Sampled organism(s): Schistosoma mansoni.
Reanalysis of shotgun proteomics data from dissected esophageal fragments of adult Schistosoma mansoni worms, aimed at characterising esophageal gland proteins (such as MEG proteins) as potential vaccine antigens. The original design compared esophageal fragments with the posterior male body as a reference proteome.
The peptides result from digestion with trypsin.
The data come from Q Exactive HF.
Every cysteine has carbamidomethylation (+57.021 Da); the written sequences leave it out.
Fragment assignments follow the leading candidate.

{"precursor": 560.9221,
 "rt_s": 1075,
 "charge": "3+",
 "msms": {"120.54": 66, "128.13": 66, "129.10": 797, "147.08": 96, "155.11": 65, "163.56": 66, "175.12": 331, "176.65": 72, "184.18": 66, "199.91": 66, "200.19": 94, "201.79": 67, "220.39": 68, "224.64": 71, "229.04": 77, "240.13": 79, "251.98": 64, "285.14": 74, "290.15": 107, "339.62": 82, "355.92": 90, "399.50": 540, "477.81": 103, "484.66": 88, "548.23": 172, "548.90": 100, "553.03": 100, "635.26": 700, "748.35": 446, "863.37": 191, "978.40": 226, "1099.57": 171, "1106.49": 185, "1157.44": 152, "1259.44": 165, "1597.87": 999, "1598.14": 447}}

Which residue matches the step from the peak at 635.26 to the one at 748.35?
That is a gap of 113.09, so it matches leucine or isoleucine (L/I) (residue mass 113.08).

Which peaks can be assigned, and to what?
m/z 175.12: y1 +R
m/z 290.15: y2 +D
m/z 548.23: y4 +EE
m/z 635.26: y5 +S
m/z 748.35: y6 +L
m/z 863.37: y7 +D
m/z 978.40: y8 +D
m/z 1106.49: y9 +K
m/z 240.13: b2-H2O

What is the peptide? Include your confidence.
KEETSKDDLSEEDR (prob. 99%)

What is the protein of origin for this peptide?
26S proteasome non-ATPase regulatory subunit 2 (A0A3Q0KB89), residues 18 to 31.

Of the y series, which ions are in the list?
y1, y2, y4, y5, y6, y7, y8 and y9.

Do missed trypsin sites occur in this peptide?
It contains 2, located after K1 and K6.